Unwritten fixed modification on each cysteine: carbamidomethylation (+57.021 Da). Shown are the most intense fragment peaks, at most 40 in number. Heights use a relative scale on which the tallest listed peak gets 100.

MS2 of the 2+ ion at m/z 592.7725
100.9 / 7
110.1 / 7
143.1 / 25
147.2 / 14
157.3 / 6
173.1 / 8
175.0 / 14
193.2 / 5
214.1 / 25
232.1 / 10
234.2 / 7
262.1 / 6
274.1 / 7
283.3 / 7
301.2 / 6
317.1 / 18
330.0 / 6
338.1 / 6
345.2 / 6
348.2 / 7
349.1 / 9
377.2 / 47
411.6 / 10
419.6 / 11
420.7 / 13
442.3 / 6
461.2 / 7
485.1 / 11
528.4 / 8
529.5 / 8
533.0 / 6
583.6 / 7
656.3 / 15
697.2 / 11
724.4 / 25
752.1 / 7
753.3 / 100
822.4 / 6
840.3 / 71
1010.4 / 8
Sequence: SSGISPCFSSR
Estimated confidence: secure
Also possible: -
Formula: C48H77N15O18S; Calculated monoisotopic mass: 1183.5292 Da; Error: +1.1 ppm; Bond coverage: 6 of 10; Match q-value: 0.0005; Residues whose order the peaks leave open: S1-G3, C7-F8, S10-R11
Peak annotations:
ion	m/z
a2	147.2
y1 or b2	175.0
b3-H2O	214.1
b3	232.1
y2	262.1
a4	317.1
b4	345.2
y3	349.1
y6++	377.2
y7-H2O++	411.6
y7++	420.7
precursor-H2O++	583.6
y5	656.3
y6	753.3
y7-H2O	822.4
y7	840.3

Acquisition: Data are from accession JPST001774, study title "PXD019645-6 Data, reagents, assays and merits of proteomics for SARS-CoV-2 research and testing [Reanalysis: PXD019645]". The data also support Vero E6 genome annotation and spectral libraries for DIA and PRM assays of viral proteins. Digest: trypsin. The mass spectrometer was Orbitrap Fusion Lumos. MS2 resolution: low (0.5 m/z tolerance).